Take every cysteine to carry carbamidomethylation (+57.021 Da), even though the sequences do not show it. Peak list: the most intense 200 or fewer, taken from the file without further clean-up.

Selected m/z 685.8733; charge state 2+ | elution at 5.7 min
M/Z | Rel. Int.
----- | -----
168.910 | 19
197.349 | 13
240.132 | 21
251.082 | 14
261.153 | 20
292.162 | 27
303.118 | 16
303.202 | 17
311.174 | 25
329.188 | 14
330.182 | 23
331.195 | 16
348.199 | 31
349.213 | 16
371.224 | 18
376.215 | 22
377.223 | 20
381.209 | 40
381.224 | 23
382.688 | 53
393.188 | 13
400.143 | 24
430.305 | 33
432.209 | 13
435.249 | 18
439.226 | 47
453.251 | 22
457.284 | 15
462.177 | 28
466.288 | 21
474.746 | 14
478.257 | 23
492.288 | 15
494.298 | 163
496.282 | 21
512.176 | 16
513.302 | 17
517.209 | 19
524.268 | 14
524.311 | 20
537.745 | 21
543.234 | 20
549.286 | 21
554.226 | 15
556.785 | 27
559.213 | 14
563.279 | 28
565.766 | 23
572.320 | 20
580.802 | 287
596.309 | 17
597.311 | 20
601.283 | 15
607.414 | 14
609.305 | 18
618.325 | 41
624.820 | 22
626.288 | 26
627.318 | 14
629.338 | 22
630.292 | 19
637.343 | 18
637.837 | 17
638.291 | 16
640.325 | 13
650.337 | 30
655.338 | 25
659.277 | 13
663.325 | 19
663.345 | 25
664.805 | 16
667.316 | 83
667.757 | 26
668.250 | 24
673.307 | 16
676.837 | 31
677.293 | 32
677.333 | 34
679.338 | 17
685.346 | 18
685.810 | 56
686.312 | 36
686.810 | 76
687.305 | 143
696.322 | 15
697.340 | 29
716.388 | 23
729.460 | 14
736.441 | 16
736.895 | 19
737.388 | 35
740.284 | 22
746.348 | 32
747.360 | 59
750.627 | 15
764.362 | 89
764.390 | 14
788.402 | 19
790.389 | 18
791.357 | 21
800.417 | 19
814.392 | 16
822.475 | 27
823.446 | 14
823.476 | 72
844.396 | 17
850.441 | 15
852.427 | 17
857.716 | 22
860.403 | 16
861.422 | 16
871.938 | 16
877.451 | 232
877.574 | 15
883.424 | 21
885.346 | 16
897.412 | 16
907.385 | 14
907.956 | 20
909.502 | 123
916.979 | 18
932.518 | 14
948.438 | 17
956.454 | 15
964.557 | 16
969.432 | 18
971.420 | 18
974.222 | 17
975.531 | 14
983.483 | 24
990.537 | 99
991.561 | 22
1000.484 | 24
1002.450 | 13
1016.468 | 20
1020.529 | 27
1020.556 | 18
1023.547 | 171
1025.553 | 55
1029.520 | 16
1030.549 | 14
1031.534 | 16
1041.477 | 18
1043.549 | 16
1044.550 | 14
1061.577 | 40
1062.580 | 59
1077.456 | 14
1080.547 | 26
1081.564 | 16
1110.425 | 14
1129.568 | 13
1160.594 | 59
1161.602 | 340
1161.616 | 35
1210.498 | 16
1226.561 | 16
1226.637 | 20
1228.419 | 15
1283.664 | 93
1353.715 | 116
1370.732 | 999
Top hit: PLHNSSQIIAYK (prob. 99%)
Precursor error: -2.4 ppm | Explained intensity: 41% | Cleavages seen: 9 of 11 | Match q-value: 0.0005 | Protein match: Adenylate kinase 9 (Ak9, G3UYQ4) | Residues: 1530-1541 | Organism: Mus musculus | Precursor neutral mass: 1369.732 Da | Specificity: one end was not made by the enzyme
Annotation:
- b3, 348.199
- y3, 381.209
- b7^2+, 382.688
- b8^2+, 439.226
- y4, 494.298
- b5, 549.286
- y10^2+, 580.802
- y11^2+, 637.343
- b7-H2O, 746.348
- b7, 764.362
- y7, 822.475
- b8, 877.451
- y8, 909.502
- b9, 990.537
- y9, 1023.547
- b10-H2O, 1043.549
- b10-H2O iso1, 1044.550
- b10, 1061.577
- y10, 1160.594
- precursor, 1370.732

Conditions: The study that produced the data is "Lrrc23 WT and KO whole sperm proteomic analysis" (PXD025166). Taxon: Mus musculus. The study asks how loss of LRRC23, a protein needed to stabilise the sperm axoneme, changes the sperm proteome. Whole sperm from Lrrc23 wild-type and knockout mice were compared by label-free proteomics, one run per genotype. enzyme=trypsin. The instrument used was timsTOF Pro.